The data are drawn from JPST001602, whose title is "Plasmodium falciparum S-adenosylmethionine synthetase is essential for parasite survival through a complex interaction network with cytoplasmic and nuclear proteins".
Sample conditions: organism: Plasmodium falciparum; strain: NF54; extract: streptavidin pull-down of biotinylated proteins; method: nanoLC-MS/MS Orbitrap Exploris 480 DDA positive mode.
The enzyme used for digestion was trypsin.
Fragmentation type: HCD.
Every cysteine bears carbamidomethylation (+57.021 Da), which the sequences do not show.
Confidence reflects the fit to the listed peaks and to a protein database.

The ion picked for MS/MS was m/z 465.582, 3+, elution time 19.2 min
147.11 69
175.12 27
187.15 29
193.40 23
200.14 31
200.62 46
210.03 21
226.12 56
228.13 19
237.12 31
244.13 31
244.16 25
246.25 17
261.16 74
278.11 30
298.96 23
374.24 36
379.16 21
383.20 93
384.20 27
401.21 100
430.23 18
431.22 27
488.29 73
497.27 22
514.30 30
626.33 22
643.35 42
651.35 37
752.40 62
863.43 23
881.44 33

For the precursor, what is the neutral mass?
It is 1393.724 Da, since (m/z − 1.00728) × 3 gives that value.

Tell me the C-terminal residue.
That is lysine (K).

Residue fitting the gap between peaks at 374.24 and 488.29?
That is a gap of 114.05, so it matches asparagine (N) (residue mass 114.04).

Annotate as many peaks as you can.
y1: 147.11
y2: 261.16
y3: 374.24
y4: 488.29
y5: 651.35
y6: 752.40
y7: 881.44
b4: 401.21
b5: 514.30
b6: 643.35
y2-17: 244.13
y7-18: 863.43
b4-18: 383.20
b5-17: 497.27
NI-28 internal: 200.14
NI internal: 228.13
YN internal: 278.11
TYN internal: 379.16

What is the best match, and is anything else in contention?
1. KGNTLETYNINK: 0.99

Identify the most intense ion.
The peak at m/z 401.21 belongs to b4, i.e. the first 4 residues (KGNT), charge 1+.

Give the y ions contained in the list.
y1, y2, y3, y4, y5, y6 and y7.